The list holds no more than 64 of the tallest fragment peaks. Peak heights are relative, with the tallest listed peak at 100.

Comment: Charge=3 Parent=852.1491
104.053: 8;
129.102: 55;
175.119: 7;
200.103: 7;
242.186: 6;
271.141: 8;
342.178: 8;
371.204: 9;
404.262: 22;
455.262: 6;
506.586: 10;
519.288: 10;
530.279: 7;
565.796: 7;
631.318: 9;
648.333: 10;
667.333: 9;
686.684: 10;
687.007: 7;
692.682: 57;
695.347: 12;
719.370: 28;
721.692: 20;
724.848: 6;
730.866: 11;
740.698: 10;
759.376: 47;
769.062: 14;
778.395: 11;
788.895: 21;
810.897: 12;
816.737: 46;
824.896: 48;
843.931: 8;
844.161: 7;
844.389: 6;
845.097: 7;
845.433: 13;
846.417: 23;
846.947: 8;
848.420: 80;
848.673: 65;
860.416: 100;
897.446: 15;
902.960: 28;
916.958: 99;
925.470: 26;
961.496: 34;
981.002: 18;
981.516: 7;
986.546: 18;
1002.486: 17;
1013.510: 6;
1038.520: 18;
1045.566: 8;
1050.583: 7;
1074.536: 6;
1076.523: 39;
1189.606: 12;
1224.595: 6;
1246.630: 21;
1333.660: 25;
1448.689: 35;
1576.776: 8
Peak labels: 986.546 is y20++; 1050.583 is y21++ +K; 200.103 is b2 +AQ; 271.141 is b3 +A; 342.178 is b4 +A; 455.262 is b5 +L; 129.102 is y1-H2O; 104.053 is M immonium
Top hit: AQAALKPVMAALGSTVKVETEAGLAK
Reliability: 0.60

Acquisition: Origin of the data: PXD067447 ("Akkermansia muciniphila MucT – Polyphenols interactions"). The sample under study is from Akkermansia muciniphila ATCC BAA-835. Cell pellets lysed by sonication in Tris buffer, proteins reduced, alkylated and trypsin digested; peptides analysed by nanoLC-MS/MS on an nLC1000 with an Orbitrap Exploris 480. The sample: strain: MucT (ATCC BAA-835); material: cells; medium: basal medium; treatment: vehicle control; time: 12 h. The digestion used trypsin. Acquisition details: instrument Orbitrap Exploris 480, fragmentation HCD.